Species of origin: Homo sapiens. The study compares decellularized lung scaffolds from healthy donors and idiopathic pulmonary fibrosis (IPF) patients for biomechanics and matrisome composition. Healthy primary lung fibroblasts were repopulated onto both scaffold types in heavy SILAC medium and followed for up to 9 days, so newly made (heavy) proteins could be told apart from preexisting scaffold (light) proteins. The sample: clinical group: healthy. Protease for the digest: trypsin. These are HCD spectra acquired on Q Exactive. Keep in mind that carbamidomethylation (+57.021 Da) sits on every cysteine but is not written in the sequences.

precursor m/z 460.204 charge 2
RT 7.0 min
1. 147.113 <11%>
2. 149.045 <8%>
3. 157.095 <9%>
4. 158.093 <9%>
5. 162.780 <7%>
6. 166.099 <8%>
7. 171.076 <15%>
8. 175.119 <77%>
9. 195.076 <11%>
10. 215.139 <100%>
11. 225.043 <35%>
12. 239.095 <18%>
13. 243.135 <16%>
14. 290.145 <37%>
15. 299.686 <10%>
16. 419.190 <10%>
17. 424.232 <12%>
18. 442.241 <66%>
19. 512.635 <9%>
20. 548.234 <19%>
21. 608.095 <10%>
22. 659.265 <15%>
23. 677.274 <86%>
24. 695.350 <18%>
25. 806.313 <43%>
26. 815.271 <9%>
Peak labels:
m/z 175.12: y(1)
m/z 290.15: y(2)
m/z 419.19: y(3)
m/z 548.23: y(4)
m/z 677.27: y(5)
m/z 806.31: y(6)
m/z 243.14: b(2)
m/z 158.09: y(1)-17
m/z 659.27: y(5)-18
m/z 215.14: a(2)
Best candidate: LEEEEDR
Reliability: confident
Lower-ranked matches: none close
Modified residues: none
Calculated monoisotopic mass: 918.3931 Da
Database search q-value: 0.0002
From protein: Myosin-11 (MYH11, P35749)
Order not shown by the fragments: none